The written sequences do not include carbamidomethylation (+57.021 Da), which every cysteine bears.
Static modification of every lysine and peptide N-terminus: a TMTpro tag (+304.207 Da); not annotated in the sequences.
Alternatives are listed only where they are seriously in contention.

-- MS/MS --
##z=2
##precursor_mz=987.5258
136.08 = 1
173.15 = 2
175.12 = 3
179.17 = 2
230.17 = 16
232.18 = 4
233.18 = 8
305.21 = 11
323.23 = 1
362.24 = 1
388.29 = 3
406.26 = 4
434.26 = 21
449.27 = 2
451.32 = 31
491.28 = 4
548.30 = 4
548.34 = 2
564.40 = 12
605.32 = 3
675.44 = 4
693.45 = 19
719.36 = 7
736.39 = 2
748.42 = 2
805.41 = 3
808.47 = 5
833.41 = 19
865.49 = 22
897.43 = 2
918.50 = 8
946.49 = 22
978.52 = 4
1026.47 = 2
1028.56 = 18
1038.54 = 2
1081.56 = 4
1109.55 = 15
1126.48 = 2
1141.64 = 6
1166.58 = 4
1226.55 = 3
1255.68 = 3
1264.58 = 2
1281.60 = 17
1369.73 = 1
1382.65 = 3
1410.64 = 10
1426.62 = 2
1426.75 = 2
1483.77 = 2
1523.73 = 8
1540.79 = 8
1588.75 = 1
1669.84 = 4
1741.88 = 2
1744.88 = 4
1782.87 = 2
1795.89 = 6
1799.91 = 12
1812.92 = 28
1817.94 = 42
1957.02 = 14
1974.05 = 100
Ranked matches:
- EGGGNNLYGDELK - confident
Chemical formula: C73[13C]14H138N18[15N]4O29; Calculated mass: 1973.0351 Da; Error: +1.0 ppm; Bonds covered: 12 of 12; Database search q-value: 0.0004; Protein match: Glutathione synthetase (GSS, A0A9F5IWY5); Protein positions: 368-380; Species: Python bivittatus; Observed mass: 1973.037 Da
Peak labels:
mz,ion
136.08,imm Y
305.21,whole tag
406.26,a1
434.26,b1
451.32,y1
491.28,b2
548.30,b3
564.40,y2
605.32,b4
675.44,y3-H2O
693.45,y3
719.36,b5
805.41,a6
808.47,y4
833.41,b6
865.49,y5
918.50,a7
946.49,b7
978.52,p-H2O^2+
1028.56,y6
1081.56,a8
1109.55,b8
1141.64,y7
1166.58,b9
1255.68,y8
1264.58,b10-NH3
1281.60,b10
1369.73,y9
1382.65,a11
1410.64,b11
1426.75,y10
1483.77,y11
1523.73,b12
1540.79,y12

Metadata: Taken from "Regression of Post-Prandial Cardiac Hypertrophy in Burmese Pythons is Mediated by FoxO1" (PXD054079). organism=Python bivittatus. Recorded for this sample: material: heart ventricle tissue; mixed: pooled feeding timepoints (TMT multiplex). Proteins were cut into peptides with trypsin. Instrument | Q Exactive HF-X. Charge deconvolution was applied to those fragments whose charge was readable.